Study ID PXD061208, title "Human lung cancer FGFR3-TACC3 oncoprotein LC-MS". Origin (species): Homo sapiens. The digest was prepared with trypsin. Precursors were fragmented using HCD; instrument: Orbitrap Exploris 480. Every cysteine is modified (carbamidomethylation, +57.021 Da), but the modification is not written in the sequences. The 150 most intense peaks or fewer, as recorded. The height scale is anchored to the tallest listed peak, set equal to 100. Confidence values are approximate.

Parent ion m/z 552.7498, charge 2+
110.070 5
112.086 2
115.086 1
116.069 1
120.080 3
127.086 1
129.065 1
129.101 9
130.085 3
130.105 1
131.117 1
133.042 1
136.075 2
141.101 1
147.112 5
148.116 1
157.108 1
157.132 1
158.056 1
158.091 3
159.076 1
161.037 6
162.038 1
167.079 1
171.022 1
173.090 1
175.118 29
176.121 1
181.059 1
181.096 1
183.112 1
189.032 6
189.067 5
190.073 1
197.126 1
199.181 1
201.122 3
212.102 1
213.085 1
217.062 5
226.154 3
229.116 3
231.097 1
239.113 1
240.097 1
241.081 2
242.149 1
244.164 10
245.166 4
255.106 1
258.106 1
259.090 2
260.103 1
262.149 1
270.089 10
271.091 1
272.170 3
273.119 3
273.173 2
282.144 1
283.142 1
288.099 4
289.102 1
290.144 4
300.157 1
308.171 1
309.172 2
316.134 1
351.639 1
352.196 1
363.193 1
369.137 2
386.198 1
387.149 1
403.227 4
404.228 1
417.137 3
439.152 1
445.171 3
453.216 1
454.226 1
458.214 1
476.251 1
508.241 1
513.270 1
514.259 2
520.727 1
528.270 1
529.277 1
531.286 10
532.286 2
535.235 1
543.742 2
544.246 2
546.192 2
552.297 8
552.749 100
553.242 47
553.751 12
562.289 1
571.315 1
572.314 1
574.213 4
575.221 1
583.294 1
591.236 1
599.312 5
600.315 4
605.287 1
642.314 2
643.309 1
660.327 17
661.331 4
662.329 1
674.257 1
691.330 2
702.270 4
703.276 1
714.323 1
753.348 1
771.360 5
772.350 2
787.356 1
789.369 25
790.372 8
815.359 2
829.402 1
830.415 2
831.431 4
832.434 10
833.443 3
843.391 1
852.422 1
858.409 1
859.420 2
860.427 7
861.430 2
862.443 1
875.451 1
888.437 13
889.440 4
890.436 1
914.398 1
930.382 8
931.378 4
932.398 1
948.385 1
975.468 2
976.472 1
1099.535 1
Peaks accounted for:
| m/z | ion |
|---|---|
| 112.09 | immonium R-NH3 |
| 157.11 | y1-H2O |
| 158.09 | y1-NH3 |
| 175.12 | y1 |
| 176.12 | y1 isotope |
| 189.07 | a2 |
| 201.12 | VE-CO internal |
| 217.06 | b2 |
| 229.12 | VE internal |
| 231.10 | EE-CO internal |
| 240.10 | EQ-H2O internal |
| 241.08 | EE-H2O internal |
| 242.15 | QI internal |
| 258.11 | EQ internal |
| 259.09 | EE internal |
| 273.12 | y2-NH3 |
| 290.14 | y2 |
| 316.13 | b3 |
| 369.14 | EEQ-H2O internal |
| 386.20 | y3-NH3 |
| 387.15 | EEQ internal |
| 403.23 | y3 |
| 404.23 | y3 isotope |
| 445.17 | b4 |
| 513.27 | y4-H2O |
| 514.26 | y4-NH3 |
| 531.29 | y4 |
| 532.29 | y4 isotope |
| 543.74 | p-H2O^2+ |
| 544.25 | p-H2O^2+ isotope |
| 552.75 | p^2+ |
| 574.21 | b5 |
| 575.22 | b5 isotope |
| 642.31 | y5-H2O |
| 660.33 | y5 |
| 661.33 | y5 isotope |
| 662.33 | y5 2nd isotope |
| 702.27 | b6 |
| 703.28 | b6 isotope |
| 771.36 | y6-H2O |
| 772.35 | y6-NH3 |
| 787.36 | a7 |
| 789.37 | y6 |
| 790.37 | y6 isotope |
| 815.36 | b7 |
| 888.44 | y7 |
| 889.44 | y7 isotope |
| 890.44 | y7 2nd isotope |
| 930.38 | b8 |
| 931.38 | b8 isotope |
Suggested sequence: M(ox)S(-h2o)VEEQIDR - very likely
Modified residues: oxidation on M1 and dehydration on S2
Elemental formula: C44H73N13O18S
Calculated mass: 1103.4917 Da
Bond coverage: 7 of 8
Residues whose order the peaks leave open: M1-S2